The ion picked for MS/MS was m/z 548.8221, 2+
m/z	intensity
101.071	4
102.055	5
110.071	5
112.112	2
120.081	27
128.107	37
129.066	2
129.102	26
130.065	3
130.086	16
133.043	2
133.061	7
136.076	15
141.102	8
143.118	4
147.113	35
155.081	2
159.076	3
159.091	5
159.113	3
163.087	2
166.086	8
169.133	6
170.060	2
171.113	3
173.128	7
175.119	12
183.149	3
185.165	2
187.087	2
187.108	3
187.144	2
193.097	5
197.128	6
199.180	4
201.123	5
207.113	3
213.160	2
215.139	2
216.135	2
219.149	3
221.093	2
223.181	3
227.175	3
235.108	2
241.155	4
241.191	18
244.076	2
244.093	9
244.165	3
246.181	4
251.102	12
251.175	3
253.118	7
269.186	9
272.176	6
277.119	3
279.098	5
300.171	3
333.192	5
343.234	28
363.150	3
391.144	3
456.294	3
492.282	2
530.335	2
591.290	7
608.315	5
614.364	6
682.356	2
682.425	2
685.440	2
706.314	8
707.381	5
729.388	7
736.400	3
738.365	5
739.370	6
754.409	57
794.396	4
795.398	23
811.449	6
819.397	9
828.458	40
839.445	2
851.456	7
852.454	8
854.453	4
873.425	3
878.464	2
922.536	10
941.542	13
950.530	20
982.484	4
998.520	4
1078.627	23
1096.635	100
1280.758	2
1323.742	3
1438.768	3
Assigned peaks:
* 147.11 = y1
* 246.18 = y2
* 343.23 = y3
* 614.36 = y5
* 729.39 = y6
* 828.46 = y7
* 941.54 = y8
* 269.19 = b2
* 754.41 = b6
* 851.46 = b7
* 950.53 = b8
* 129.10 = y1-H2O
* 130.09 = y1-NH3
* 251.18 = b2-H2O
* 736.40 = b6-H2O
* 128.11 = a1
* 241.19 = a2
* 922.54 = a8
* 1096.64 = parent
Shortlist:
* [Acetyl]-ILVDRDPVK 0.80

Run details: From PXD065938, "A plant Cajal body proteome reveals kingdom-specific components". The origin of the sample is Nicotiana benthamiana. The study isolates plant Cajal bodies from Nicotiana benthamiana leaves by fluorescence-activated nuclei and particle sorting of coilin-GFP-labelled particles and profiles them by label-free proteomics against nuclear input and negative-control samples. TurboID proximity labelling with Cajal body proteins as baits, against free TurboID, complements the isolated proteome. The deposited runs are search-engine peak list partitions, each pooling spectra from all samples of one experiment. The sample: material: leaf nuclear fractions and isolated Cajal bodies; extract: fluorescence-activated sorted nuclei and particles, crosslink reversed; method: label-free, Orbitrap Exploris 480, top20 HCD; pooled peak list. The protein sample was treated with trypsin for digestion. These are deconvoluted peaks, so an ion of higher charge, the precursor included, can appear at its 1+ m/z.